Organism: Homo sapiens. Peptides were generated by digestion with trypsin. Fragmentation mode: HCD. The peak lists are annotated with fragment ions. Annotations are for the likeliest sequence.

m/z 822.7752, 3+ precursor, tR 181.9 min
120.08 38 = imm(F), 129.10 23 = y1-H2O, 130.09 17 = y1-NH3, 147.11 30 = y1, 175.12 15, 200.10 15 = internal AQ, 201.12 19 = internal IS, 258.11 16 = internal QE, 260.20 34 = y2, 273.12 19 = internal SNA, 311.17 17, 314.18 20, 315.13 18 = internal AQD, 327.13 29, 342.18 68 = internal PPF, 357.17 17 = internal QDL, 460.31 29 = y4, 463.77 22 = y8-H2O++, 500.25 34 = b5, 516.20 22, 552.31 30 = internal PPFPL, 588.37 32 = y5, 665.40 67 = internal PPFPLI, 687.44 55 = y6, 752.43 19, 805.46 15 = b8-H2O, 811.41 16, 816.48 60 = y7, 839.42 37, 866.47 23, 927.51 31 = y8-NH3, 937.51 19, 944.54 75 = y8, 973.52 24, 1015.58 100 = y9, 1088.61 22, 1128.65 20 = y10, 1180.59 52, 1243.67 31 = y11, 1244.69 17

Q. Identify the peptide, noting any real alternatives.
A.
  ASPPFPLISNAQDLAQEVQTVLK	99%

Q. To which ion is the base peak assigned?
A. The m/z 1015.58 peak is y9, meaning the last 9 residues (AQEVQTVLK), charge 1+.

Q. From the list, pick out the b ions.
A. b5.

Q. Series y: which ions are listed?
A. y1, y2, y4, y5, y6, y7, y8, y9, y10 and y11.